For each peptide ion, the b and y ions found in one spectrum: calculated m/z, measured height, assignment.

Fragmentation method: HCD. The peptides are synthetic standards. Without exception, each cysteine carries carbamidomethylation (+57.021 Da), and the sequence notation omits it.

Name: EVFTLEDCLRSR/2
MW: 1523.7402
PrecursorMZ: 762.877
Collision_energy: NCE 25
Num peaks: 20
175.12 14 y1
229.12 22 b2
262.15 13 y2
376.19 10 b3
403.70 13 y6(2+)
418.25 5 y3
477.23 11 b4
524.76 7 y8(2+)
575.29 16 y9(2+)
590.32 11 b5
648.82 22 y10(2+)
691.37 100 y5
698.36 45 y11(2+)
719.36 16 b6
806.39 23 y6
834.39 32 b7
935.44 10 y7
1149.57 5 y9
1296.64 5 y10
1350.64 10 b11

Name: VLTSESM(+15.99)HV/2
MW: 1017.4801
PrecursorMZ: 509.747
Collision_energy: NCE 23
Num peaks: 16
213.16 42 b2
255.15 2 y2
314.21 7 b3
353.15 1 y6(2+)
401.24 1 b4
402.18 1 y3
403.67 16 y7(2+)
451.21 7 b8(2+)
460.21 7 y8(2+)
489.21 7 y4
530.28 1 b5
618.26 6 y5
705.29 21 y6
806.33 100 y7
901.41 1 b8
919.42 8 y8

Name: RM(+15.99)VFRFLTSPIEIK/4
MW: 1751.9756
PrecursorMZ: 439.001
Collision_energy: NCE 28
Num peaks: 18
147.11 23 y1
260.20 26 y2
300.19 78 y5(2+)
304.14 2 b2
343.71 5 y6(2+)
353.69 9 b5(2+)
356.53 1 b8(3+)
389.24 25 y3
403.21 3 b3
427.23 22 b6(2+)
483.77 34 b7(2+)
502.32 32 y4
524.31 4 y9(2+)
534.29 39 b8(2+)
577.81 100 b9(2+)
599.38 54 y5
682.88 2 b11(2+)
686.41 8 y6

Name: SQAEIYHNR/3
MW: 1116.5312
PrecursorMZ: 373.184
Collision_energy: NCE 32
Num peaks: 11
175.12 84 y1
213.61 25 y3(2+)
216.10 16 b2
289.16 36 y2
295.15 16 y4(2+)
351.69 8 y5(2+)
426.22 72 y3
451.73 6 y7(2+)
589.28 100 y4
702.37 36 y5
831.41 6 y6

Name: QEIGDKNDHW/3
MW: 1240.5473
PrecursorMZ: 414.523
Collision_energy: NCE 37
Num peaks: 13
205.10 59 y1
258.11 8 b2
342.16 100 y2
350.16 22 y5(2+)
407.68 18 y6(2+)
436.19 42 y7(2+)
457.18 26 y3
492.73 6 y8(2+)
519.24 5 b9(2+)
571.23 62 y4
699.32 27 y5
814.35 8 y6
871.37 37 y7

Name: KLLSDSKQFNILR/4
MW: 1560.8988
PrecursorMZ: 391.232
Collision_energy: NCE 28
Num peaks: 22
144.61 1 y2(2+)
175.12 37 y1
201.15 5 y3(2+)
242.19 10 b2
279.17 1 b5(2+)
288.20 100 y2
355.27 19 b3
401.29 40 y3
442.30 5 b4
450.76 8 b8(2+)
459.78 3 y7(2+)
503.30 7 y8(2+)
515.33 5 y4
524.30 14 b9(2+)
557.33 12 b5
560.81 4 y9(2+)
581.32 9 b10(2+)
604.33 2 y10(2+)
644.36 4 b6
662.40 3 y5
772.46 9 b7
790.46 4 y6

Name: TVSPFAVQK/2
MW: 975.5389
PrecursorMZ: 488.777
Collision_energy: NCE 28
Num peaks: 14
147.11 5 y1
201.12 48 b2
275.17 6 y2
288.16 12 b3
296.68 2 y5(2+)
345.20 22 y6(2+)
374.24 6 y3
388.72 22 y7(2+)
445.28 8 y4
592.35 12 y5
603.31 1 b6
689.40 39 y6
776.43 100 y7
875.50 1 y8

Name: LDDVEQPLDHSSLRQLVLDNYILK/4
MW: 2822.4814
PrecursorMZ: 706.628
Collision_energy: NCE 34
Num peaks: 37
147.11 43 y1
229.12 88 b2
260.20 57 y2
344.15 100 b3
373.28 14 y3
443.21 4 b4
536.34 6 y4
572.26 2 b5
600.34 5 y15(3+)
609.86 2 y10(2+)
638.69 4 y16(3+)
650.39 25 y5
687.91 3 y11(2+)
708.73 46 y18(3+)
744.45 2 y12(2+)
765.41 8 y6
787.97 6 y13(2+)
794.43 7 y20(3+)
827.46 5 y21(3+)
831.48 17 y14(2+)
865.80 5 y22(3+)
878.50 10 y7
900.01 30 y15(2+)
904.14 7 y23(3+)
923.97 8 b16(2+)
957.53 15 y16(2+)
973.50 12 b17(2+)
977.57 5 y8
1014.07 9 y17(2+)
1062.59 85 y18(2+)
1090.65 2 y9
1126.62 5 y19(2+)
1144.58 3 b20(2+)
1191.14 6 y20(2+)
1218.71 3 y10
1226.11 1 b21(2+)
1374.81 1 y11